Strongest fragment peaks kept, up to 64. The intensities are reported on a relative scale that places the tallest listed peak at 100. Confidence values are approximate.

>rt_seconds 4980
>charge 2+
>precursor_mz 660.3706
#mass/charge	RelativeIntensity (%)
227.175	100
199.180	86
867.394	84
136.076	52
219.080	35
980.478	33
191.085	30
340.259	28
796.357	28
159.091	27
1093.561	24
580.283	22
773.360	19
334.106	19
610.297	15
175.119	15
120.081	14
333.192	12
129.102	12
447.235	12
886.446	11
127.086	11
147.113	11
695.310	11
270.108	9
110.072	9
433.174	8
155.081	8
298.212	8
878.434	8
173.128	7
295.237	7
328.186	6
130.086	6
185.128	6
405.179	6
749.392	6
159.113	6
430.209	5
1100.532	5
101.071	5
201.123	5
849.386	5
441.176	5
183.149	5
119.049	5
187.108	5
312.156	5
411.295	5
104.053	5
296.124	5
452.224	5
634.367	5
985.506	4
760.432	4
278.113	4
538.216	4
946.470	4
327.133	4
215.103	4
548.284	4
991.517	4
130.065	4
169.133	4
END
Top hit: LLLIATDQNYR
Posterior probability: 99%
Modified residues: none; Formula: C59H98N16O18; Theoretical neutral mass: 1318.7245 Da; Explained intensity: 56%; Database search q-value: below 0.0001; From protein: VWFA domain-containing protein (col6a1, A0A8P4GLQ6); Location: 196-206; Species: Dicentrarchus labrax
Ions assigned: imm. Q = 101.071 | imm. Y = 136.076 | y1 = 175.119 | int IA = 185.128 | a2 = 199.180 | b2 = 227.175 | int NY = 278.113 | int LIA = 298.212 | b3 = 340.259 | int LLIA = 411.295 | y3 = 452.224 | y4 = 580.283 | y5 = 695.310 | y6 = 796.357 | y7-H2O = 849.386 | y7 = 867.394 | y8 = 980.478 | y9 = 1093.561
Probable second peptide in the scan: ISEIEDGAFLAR, 2+, precursor 660.84. Ions: b2 = 201.123 | y6 = 634.367 | y7 = 749.392 | y8 = 878.434 | y9 = 991.517

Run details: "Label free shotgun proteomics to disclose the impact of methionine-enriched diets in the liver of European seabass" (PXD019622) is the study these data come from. Origin (species): Dicentrarchus labrax. The protease here was trypsin. Instrument for these spectra: Q Exactive.